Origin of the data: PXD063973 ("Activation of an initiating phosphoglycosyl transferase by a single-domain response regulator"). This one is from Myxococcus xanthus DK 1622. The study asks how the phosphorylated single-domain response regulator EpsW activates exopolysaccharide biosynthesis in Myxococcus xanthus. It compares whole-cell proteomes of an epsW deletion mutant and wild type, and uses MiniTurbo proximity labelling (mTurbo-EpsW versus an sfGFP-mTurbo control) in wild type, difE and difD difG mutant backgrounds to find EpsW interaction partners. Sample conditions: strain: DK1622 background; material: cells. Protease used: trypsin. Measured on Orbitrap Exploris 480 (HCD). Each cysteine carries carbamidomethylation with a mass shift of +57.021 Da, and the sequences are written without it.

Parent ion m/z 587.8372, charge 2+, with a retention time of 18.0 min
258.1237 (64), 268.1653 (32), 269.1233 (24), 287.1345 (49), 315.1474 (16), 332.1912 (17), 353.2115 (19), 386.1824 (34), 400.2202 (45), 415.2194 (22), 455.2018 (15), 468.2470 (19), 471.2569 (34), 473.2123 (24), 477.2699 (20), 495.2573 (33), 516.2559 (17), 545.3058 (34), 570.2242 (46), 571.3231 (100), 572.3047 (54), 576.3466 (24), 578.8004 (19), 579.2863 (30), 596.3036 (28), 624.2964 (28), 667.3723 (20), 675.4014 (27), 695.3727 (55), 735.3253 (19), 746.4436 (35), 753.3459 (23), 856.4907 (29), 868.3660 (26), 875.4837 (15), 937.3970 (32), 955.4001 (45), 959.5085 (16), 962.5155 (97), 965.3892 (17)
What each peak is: 962.5155 = y(10), 746.4436 = y(8), 675.4014 = y(7), 576.3466 = y(6), 477.2699 = y(5), 875.4837 = y(9)
Candidate: VLSEAVVTTAGK
Match confidence: secure
Modifications: none | Calculated mass: 1173.6605 Da | Bonds covered: 6 of 11 | Protein's organism: Myxococcus xanthus | Order not shown by the fragments: V1-L2, T8-K12